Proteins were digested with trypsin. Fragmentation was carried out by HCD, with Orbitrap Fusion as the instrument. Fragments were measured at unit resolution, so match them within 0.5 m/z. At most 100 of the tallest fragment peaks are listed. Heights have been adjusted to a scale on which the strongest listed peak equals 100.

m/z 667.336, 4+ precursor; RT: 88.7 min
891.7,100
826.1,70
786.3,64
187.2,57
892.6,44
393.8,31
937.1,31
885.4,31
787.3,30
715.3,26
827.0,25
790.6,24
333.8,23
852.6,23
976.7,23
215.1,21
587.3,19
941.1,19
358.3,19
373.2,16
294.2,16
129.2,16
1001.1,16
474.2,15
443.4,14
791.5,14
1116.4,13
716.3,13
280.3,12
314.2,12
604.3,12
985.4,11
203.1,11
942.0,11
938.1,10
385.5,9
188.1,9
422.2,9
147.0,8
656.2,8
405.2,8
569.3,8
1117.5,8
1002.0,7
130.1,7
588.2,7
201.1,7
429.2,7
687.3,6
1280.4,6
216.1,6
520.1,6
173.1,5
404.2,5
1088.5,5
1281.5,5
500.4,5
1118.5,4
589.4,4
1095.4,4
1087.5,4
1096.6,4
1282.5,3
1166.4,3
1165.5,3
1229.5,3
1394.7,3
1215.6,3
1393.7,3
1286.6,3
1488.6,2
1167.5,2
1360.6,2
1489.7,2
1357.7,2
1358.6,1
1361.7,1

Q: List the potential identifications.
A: SRDDLQAVMAMVRGGDLGQPFQFK
Confidence: high
Next best: none close

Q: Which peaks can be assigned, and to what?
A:
891.7: y16 2+
826.1: y15 2+
786.3: b7
393.8: b7 2+
937.1: b18 2+
885.4: b8
787.3: b7 iso1
715.3: b6
790.6: y14 2+
333.8: y5 2+
976.7: y18 2+
587.3: b5
941.1: y17 2+
358.3: b6 2+
294.2: y2
129.2: y1-H2O
1001.1: b19 2+
474.2: b4
443.4: b8 2+
716.3: b6 iso1
422.2: y3
147.0: y1
405.2: y3-NH3
588.2: b5 iso1
687.3: a6
404.2: y3-H2O
1087.5: b10

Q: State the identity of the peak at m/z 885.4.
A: Identity of m/z 885.4: b8 - the first 8 residues (SRDDLQAV), charge 1+.

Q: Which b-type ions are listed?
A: b4, b5, b6, b7, b8, b10, b18 and b19.